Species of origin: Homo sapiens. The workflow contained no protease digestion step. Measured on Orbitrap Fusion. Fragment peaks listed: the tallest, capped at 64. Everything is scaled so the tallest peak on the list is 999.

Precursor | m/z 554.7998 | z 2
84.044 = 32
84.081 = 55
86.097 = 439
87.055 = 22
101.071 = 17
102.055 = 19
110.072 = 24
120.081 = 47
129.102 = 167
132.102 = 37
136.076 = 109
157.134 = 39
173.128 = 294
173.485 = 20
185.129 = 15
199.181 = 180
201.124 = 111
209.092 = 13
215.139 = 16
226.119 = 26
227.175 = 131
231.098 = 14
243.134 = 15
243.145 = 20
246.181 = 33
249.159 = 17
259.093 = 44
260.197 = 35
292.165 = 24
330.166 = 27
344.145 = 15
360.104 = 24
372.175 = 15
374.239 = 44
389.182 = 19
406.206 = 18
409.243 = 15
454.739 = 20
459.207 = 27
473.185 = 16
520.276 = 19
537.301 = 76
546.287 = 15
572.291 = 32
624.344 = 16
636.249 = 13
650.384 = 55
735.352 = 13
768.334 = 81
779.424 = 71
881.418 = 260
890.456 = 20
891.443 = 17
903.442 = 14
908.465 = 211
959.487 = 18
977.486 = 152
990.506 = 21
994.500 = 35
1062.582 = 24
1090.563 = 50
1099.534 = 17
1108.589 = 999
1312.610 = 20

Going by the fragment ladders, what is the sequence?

The precursor is at m/z 554.7998, its charge is 2+, and its neutral mass is 1107.585 Da.

From the C-terminus, the y series, with water plus one proton (19.018) as its origin:
y1 132.102: +113.084 = L/I
y2 260.197: +128.095 = K
y3 374.239: +114.042 = N
y4 537.301: +163.062 = Y
y5 650.384: +113.083 = L/I
y6 779.424: +129.040 = E
y7 908.465: +129.041 = E
Beyond the last y ion, up to the whole peptide (MH+): 200.13 = a gap that may be L/I + S, or T + V (this step gives no order)

b ladder from the N-terminus, baseline proton = 1.007:
b2 201.124: +200.117 = a gap that may be L/I + S, or T + V (this step gives no order)
b3 330.166: +129.042 = E
b4 459.207: +129.041 = E
b5 572.291: +113.084 = L/I
b6 735.352: +163.061 = Y
b8 977.486: +242.134 = a gap that may be E + L/I, or K + N (this step gives no order)
MH+ - H2O - last b ion: 113.10 = L/I

From these steps alone: [200.117]EELYNKL. Any L could be I.

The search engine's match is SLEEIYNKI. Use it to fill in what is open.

200.117 = SL (calculated 200.116)
Whole peptide: calculated 1107.581 Da, measured 1107.585.

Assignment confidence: confident, 99%
Fragment matches: 132.102 (y1+) | 260.197 (y2+) | 374.239 (y3+) | 537.301 (y4+) | 650.384 (y5+) | 779.424 (y6+) | 908.465 (y7+) | 454.739 (y7++) | 201.124 (b2+) | 330.166 (b3+) | 459.207 (b4+) | 572.291 (b5+) | 735.352 (b6+) | 977.486 (b8+) | 520.276 (y4-NH3+) | 890.456 (y7-H2O+) | 891.443 (y7-NH3+) | 959.487 (b8-H2O+) | 173.128 (a2+) | 546.287 (prec-NH3++) | 1108.589 (prec+) | 215.139 (LE-CO internal) | 231.098 (EE-CO internal) | 243.134 (LE internal) | 243.145 (NK internal) | 259.093 (EE internal) | 372.175 (LEE internal) | 406.206 (YNK internal) | 84.044 (Imm-E-H2O) | 84.081 (Imm-K-NH3) | 86.097 (Imm-L/I) | 87.055 (Imm-N) | 102.055 (Imm-E) | 136.076 (Imm-Y)
Further peaks fit a co-eluting peptide: LLIDDEYKV (2+), giving 227.175 (b2+) | 246.181 (y2+) | 409.243 (y3+) | 768.334 (y6+) | 881.418 (y7+) | 990.506 (b8+) | 994.500 (y8+)